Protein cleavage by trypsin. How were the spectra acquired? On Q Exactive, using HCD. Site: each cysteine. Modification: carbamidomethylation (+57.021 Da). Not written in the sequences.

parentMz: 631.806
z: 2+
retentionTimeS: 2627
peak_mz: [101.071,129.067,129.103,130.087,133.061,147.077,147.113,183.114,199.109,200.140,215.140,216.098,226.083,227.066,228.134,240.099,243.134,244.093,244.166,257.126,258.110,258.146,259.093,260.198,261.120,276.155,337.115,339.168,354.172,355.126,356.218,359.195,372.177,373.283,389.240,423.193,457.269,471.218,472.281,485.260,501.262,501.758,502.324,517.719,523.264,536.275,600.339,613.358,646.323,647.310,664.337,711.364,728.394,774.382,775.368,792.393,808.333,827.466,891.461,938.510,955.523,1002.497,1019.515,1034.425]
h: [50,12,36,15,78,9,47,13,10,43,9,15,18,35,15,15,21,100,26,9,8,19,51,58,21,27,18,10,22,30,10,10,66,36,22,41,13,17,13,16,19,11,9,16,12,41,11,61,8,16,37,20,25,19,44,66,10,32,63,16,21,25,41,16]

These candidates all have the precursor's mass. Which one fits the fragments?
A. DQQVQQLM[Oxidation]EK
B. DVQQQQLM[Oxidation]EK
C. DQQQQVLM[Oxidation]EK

DQQVQQLM[Oxidation]EK, choice A. Matching the b and y ions to the spectrum gives 10 for A, 7 for B and 7 for C.

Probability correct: 0.99
Fragment ions: y1 147.113, y2 276.155, y3 423.193, y4 536.275, y5 664.337, y6 792.393, y7 891.461, y8 1019.515, b2 244.093, b4 471.218, y1-H2O 129.103, y1-NH3 130.087, y2-H2O 258.146, y3-CH4SO 359.195, y4-CH4SO 472.281, y5-CH4SO 600.339, y5-H2O 646.323, y5-NH3 647.310, y6-CH4SO 728.394, y6-H2O 774.382, y6-NH3 775.368, y7-CH4SO 827.466, y8-CH4SO 955.523, y8-NH3 1002.497, y8-H2O++ 501.262, y8-NH3++ 501.758, b2-H2O 226.083, b2-NH3 227.066, b3-NH3 355.126, a2 216.098, internal QV-CO 200.140, internal QV 228.134, internal QQ 257.126, immonium Q 101.071